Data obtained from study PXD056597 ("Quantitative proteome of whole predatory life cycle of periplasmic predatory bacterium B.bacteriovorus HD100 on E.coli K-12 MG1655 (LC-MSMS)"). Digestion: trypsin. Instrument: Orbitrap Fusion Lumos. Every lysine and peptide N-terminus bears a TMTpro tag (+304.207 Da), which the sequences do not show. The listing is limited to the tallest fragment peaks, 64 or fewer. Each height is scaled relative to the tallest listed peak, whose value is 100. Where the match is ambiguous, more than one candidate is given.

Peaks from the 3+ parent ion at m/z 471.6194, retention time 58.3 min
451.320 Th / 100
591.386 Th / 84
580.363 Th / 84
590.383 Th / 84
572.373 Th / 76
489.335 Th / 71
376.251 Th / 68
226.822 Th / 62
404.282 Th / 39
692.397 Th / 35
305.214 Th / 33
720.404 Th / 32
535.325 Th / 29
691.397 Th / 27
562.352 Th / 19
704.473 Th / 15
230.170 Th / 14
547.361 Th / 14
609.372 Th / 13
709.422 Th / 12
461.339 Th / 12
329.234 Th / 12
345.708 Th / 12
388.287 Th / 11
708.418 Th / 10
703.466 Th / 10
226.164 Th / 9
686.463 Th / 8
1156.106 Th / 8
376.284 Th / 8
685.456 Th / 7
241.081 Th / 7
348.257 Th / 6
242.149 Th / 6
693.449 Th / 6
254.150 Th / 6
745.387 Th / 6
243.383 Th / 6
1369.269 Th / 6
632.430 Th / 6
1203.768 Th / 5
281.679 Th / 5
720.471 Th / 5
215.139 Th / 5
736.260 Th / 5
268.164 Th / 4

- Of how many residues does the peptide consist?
  Its length is 7 residues.

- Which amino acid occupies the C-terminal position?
  Lysine, symbol K.

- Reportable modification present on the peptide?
  No, there is none to report.

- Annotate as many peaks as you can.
  226.164 = y1++; 281.679 = y2-H2O++; 305.214 = cleaved tag; 376.284 = a1; 404.282 = b1; 451.320 = y1; 535.325 = b2; 562.352 = y2-H2O; 580.363 = y2; 693.449 = y3; 720.404 = b4

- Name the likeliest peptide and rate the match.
  VMGQIEK
Estimated probability: 95%

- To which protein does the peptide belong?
  Regulator protein pilR (pilR, Q6MMW0), residues 414 to 420.

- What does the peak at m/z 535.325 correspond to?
  m/z 535.325 = b2; the first 2 residues (VM), charge 1+.